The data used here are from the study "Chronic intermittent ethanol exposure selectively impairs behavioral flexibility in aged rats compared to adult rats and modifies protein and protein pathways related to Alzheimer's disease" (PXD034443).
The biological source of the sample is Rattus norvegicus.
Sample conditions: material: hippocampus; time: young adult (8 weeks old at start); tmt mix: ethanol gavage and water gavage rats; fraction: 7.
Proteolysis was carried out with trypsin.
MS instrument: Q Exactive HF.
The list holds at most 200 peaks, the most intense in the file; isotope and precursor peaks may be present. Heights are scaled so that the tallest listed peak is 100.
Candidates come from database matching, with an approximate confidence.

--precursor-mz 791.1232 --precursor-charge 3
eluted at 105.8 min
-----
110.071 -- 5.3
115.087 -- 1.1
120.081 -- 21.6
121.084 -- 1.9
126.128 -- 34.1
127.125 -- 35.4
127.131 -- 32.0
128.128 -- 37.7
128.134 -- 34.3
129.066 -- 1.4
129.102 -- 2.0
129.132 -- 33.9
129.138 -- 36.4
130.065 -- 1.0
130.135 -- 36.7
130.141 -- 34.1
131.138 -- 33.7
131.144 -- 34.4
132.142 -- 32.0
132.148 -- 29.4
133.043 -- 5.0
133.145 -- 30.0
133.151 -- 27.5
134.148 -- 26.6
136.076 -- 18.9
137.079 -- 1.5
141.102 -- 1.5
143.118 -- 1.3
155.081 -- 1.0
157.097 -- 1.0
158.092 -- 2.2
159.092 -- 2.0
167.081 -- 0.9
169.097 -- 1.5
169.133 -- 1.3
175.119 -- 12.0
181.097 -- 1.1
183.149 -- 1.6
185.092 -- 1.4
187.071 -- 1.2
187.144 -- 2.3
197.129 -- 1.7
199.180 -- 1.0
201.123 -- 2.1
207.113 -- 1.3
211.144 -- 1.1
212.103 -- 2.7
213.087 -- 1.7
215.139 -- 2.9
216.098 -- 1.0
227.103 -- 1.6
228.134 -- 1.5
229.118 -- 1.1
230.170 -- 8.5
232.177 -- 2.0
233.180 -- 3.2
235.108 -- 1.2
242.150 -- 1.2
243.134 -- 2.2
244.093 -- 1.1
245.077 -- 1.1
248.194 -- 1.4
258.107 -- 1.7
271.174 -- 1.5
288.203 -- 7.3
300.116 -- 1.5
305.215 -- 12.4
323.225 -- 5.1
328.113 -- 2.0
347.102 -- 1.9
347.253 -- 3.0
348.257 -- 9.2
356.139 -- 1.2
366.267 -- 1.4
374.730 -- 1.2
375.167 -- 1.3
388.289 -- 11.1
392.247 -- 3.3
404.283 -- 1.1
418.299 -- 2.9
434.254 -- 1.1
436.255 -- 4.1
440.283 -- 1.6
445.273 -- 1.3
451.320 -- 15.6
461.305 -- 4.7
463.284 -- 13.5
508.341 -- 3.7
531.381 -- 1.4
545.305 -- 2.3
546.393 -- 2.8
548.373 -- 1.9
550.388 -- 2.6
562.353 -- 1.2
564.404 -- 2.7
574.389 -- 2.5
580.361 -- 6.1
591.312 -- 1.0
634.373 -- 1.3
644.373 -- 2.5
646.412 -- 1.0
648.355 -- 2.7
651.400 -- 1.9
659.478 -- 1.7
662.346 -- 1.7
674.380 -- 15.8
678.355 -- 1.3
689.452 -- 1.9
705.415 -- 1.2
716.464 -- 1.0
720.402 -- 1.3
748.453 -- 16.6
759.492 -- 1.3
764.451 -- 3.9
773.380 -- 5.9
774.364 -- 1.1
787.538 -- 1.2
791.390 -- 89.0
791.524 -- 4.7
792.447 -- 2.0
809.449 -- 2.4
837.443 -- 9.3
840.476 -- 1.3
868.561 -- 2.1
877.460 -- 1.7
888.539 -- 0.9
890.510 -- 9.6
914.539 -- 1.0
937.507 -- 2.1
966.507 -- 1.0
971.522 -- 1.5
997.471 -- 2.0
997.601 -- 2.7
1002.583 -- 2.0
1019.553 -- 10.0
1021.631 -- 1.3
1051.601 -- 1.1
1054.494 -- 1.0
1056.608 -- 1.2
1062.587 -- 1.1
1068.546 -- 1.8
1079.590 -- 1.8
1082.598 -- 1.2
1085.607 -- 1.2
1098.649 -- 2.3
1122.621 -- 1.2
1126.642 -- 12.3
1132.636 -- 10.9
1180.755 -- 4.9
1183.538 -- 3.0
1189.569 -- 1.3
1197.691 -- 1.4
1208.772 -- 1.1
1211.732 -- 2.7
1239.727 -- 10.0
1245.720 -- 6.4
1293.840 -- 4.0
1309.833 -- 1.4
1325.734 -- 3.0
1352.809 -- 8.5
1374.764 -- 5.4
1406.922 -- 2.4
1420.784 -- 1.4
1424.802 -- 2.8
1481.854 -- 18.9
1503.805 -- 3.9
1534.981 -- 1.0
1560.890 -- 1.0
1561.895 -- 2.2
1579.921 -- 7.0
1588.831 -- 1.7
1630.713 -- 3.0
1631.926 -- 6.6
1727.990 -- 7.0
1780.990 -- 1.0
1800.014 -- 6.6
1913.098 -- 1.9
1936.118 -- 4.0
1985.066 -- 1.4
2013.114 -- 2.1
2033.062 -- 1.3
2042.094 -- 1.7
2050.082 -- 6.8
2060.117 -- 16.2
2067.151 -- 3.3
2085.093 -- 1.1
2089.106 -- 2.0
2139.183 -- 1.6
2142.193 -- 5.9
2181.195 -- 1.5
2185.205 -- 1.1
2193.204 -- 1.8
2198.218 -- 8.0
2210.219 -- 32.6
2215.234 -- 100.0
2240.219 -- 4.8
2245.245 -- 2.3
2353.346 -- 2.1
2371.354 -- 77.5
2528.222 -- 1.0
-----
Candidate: (+304.21)-MK(+304.21)EEIIEVFVQELR, 0.99
Elemental formula: C95[13C]14H181N21[15N]4O30S
Calculated mass: 2370.3478 Da
Error: -0.0 ppm
Explained intensity: 55%
Backbone bonds with an ion: 11 of 13
Observed mass: 2370.348 Da
Order not fixed by the main ion series: V8-F9, Q11-E12
Fragment assignments:
mz,ion
2371.354,p
128.128,tag reporter
130.135,tag reporter
129.138,tag reporter
127.125,tag reporter
131.144,tag reporter
128.134,tag reporter
126.128,tag reporter
130.141,tag reporter
129.132,tag reporter
131.138,tag reporter
127.131,tag reporter
132.142,tag reporter
133.145,tag reporter
132.148,tag reporter
133.151,tag reporter
134.148,tag reporter
120.081,imm F
1481.854,b_7
305.215,intact tag
1126.642,b_4
175.119,y_1
1132.636,y_9
1019.553,y_8
1239.727,b_5
890.510,y_7
1352.809,b_6
288.203,y_2
1727.990,b_9
1245.720,y_10
1374.764,y_11
436.255,b_1
1936.118,y_13
1503.805,y_12
2067.151,b_12-NH3
997.601,b_3
1211.732,a_5
644.373,y_5
545.305,y_4
1098.649,a_4
158.092,y_1-NH3
868.561,b_2
121.084,imm F iso1
271.174,y_2-NH3